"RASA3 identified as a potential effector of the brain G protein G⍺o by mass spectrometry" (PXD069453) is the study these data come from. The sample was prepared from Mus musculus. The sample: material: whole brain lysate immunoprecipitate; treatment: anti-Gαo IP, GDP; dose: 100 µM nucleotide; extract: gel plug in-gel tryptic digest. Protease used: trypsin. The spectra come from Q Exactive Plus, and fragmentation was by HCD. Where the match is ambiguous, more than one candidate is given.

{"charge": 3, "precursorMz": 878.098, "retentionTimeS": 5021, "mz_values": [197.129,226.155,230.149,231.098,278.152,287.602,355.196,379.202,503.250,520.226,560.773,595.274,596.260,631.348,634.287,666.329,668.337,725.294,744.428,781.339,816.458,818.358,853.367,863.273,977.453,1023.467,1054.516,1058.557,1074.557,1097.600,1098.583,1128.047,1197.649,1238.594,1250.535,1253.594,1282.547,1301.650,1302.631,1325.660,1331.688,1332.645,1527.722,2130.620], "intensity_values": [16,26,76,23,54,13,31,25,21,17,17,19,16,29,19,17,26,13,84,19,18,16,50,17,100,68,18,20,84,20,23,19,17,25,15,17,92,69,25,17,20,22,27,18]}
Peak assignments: y2 278.152, y3 379.202, y5 595.274, y7 781.339, y9 977.453, y12++ 666.329, b2 226.155, b5 631.348, b6 744.428, b9 1058.557, b11 1301.650, b13 1527.722, b19-NH3++ 1054.516, internal-PEK 355.196, internal-PYQ(+0.98)L 503.250
Putative peptide: KPYQ(+0.98)LIAQDNEPEKPVADSETKM
Estimated probability: 95%
Next best: none
Chemical formula: C114H182N28O41S
Calculated mass: 2631.2738 Da
Matched intensity: 41%
Cleavages seen: 11 of 22
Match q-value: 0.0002
Protein: Excitatory amino acid transporter 1 (Slc1a3, P56564)
Taxon: Mus musculus
Measured neutral mass: 2631.272 Da
Residues the ladder does not order: K1-P2, Y3-L5, A7-D9, N10-E11, P12-E13, P15-V16, A17-D18, S19-E20, K22-M23